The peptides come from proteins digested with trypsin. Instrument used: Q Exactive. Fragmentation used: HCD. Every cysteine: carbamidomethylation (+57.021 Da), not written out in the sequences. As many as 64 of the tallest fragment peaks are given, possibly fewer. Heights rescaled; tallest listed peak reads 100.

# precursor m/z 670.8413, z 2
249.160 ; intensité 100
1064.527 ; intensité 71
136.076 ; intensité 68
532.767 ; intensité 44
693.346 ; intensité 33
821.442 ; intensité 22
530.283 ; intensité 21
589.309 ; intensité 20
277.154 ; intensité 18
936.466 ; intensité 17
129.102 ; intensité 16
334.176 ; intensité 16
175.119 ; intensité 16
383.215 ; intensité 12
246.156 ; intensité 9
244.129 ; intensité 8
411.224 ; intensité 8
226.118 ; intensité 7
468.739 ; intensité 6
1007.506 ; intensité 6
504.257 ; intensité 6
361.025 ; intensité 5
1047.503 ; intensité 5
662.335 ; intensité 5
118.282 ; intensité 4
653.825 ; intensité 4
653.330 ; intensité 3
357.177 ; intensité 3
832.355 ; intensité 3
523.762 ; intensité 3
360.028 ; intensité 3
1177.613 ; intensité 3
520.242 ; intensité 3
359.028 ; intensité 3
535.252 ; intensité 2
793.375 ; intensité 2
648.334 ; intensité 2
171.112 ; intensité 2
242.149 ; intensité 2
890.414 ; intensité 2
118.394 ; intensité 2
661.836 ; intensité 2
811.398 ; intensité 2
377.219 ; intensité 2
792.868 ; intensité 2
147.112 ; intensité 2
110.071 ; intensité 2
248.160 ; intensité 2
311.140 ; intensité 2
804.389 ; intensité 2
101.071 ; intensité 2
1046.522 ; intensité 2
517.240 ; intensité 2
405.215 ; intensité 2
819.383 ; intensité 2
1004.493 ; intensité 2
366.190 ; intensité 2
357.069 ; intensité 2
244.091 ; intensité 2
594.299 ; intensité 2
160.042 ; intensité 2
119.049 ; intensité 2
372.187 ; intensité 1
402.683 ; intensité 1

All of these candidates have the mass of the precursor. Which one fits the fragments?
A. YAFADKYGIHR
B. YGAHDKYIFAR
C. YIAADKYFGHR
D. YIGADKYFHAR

YIGADKYFHAR, option D. Matched b and y ions: 3 for A, 4 for B, 6 for C and 21 for D.

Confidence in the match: near certain, 99%
What each peak is: immonium H 110.071, immonium Y 136.076, internal IG 171.112, y1+ 175.119, internal IGA 242.149, internal GAD 244.091, internal DK 244.129, y2+ 246.156, a2+ 249.160, b2+ 277.154, internal YF 311.140, b3+ 334.176, internal IGAD 357.177, y3-NH3+ 366.190, internal GADK 372.187, a4+ 377.219, y3+ 383.215, b4+ 405.215, y6++ 411.224, y7++ 468.739, y8++ 504.257, b5+ 520.242, y9-H2O++ 523.762, y4+ 530.283, y9++ 532.767, y10++ 589.309, b6+ 648.334, parent-H2O++ 661.836, y5+ 693.346, b7+ 811.398, y6+ 821.442, y7+ 936.466, y8+ 1007.506, y9-H2O+ 1046.522, y9-NH3+ 1047.503, y9+ 1064.527, y10+ 1177.613